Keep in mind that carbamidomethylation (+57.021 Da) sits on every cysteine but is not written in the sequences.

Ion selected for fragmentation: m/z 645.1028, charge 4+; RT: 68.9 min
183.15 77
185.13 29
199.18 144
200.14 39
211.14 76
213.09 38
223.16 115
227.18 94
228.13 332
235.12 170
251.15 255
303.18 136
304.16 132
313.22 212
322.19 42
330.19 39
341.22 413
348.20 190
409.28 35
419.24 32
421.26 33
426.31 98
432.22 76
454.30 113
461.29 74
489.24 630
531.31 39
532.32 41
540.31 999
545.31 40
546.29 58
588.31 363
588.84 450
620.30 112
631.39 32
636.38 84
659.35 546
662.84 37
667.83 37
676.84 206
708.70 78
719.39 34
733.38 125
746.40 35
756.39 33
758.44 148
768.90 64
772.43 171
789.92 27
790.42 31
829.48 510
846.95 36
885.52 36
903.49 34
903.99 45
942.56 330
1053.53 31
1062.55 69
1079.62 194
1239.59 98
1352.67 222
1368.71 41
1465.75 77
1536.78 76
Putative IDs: {"GGLIIPDSAKEKPAEGEIIAVGEGAR": "90%"}
Modifications: none
Calculated monoisotopic mass: 2576.3810 Da
Backbone bonds with an ion: 11 of 25
Fragment assignments:
mz,ion
200.14,a3
228.13,b3
303.18,y3
313.22,a4
341.22,b4
426.31,a5
432.22,y4
454.30,b5
489.24,y5
588.31,y6
659.35,y7
708.70,y21³⁺
746.40,y22³⁺
772.43,y8
846.95,b17²⁺
885.52,y9
903.49,b18²⁺
903.99,y18-H2O²⁺
1062.55,y21²⁺
1368.71,y14
Looks chimeric with: IPHLAVIIEER, charge 2, m/z 645.38; its peaks: b2 211.14, y2 304.16, b3 348.20, b4 461.29, b5 532.32, y4 546.29, b6 631.39, y6 758.44, y7 829.48, y8 942.56, y9 1079.62

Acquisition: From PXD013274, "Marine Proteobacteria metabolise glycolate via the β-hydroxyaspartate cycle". The sample was sourced from Paracoccus denitrificans PD1222. Sample details: strain: PD1222; material: cells; time: mid-exponential phase; extract: SDS lysate, tryptic peptides (SP3). The sample was digested using trypsin. Measured on Q Exactive.